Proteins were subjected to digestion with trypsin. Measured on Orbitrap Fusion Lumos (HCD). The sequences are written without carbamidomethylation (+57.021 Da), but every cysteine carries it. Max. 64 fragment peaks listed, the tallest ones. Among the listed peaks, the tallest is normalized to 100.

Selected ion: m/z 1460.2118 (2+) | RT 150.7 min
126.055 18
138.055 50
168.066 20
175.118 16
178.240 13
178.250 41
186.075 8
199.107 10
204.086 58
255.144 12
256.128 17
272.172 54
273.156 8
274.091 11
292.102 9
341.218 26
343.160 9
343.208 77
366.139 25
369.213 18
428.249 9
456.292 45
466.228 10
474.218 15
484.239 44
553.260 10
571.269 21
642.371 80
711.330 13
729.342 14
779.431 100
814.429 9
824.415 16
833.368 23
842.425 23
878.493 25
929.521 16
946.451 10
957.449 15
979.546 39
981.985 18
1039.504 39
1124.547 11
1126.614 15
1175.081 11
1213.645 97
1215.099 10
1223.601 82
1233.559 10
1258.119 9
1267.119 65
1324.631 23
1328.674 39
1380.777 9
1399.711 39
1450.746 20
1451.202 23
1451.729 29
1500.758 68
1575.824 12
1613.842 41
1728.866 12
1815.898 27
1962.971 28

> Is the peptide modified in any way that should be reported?
Yes. Present: deamidation on N17.

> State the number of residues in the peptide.
Residues: 27.

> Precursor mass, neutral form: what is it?
M = (m/z − 1.00728) × 2 = 2918.409 Da.

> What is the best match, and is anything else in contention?
TGLDSPTGIDFSDITAN[+0.9840]SFTVHWIAPR, 99%

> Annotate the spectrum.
{"175.118": "y1", "272.172": "y2", "343.208": "y3", "456.292": "y4", "642.371": "y5", "779.431": "y6", "878.493": "y7", "979.546": "y8", "1126.614": "y9", "1213.645": "y10", "1328.674": "y11", "1399.711": "y12", "1500.758": "y13", "1613.842": "y14", "1728.866": "y15", "1815.898": "y16", "1962.971": "y17", "981.985": "y17++", "1039.504": "y18++", "1124.547": "y20++", "1175.081": "y21++", "1223.601": "y22++", "1267.119": "y23++", "474.218": "b5", "571.269": "b6", "729.342": "b8", "842.425": "b9", "957.449": "b10", "1324.631": "b25++", "255.144": "y2-NH3", "1215.099": "y22-NH3++", "1258.119": "y23-H2O++", "553.260": "b6-H2O", "711.330": "b8-H2O", "824.415": "b9-H2O", "814.429": "a9", "1451.202": "precursor-H2O++", "199.107": "internal-PT", "256.128": "internal-PTG", "343.160": "internal-SPTG", "369.213": "internal-PTGI", "484.239": "internal-PTGID"}